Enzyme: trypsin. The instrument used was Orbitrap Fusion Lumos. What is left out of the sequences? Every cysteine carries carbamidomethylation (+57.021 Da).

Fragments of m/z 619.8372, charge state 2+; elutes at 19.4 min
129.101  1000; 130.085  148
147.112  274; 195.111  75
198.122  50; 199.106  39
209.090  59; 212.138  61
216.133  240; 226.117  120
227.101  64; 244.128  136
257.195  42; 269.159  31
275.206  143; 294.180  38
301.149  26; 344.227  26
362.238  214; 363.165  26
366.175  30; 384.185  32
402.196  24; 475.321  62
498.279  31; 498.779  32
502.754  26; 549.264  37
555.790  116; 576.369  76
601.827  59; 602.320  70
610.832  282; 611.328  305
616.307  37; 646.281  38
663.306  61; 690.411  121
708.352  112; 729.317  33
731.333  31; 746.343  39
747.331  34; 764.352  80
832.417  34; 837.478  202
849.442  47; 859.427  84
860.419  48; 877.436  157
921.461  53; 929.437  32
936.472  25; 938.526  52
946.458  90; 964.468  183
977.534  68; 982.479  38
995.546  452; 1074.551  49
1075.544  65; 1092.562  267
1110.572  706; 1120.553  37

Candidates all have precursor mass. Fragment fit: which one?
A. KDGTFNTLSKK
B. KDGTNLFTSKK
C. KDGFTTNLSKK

A = KDGTFNTLSKK.

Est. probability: 99%
Labelled peaks:
y1-H2O	129.101
y1-NH3	130.085
y1	147.112
a2	216.133
b2-H2O	226.117
b2-NH3	227.101
b2	244.128
y2-H2O	257.195
y2	275.206
b3	301.149
y3-H2O	344.227
y3	362.238
internal TFN	363.165
b4-H2O	384.185
b4	402.196
y4	475.321
y9(2+)	498.279
y9(2+) M+1	498.779
b5	549.264
y10(2+)	555.790
y5	576.369
parent-H2O(2+)	610.832
parent-NH3(2+)	611.328
b6-NH3	646.281
b6	663.306
y6	690.411
b7-H2O	746.343
b7-NH3	747.331
b7	764.352
y7	837.478
a8	849.442
b8-H2O	859.427
b8	877.436
a9	936.472
y8	938.526
b9-H2O	946.458
b9	964.468
y9-H2O	977.534
y9	995.546
b10-H2O	1074.551
b10-NH3	1075.544
b10	1092.562
y10	1110.572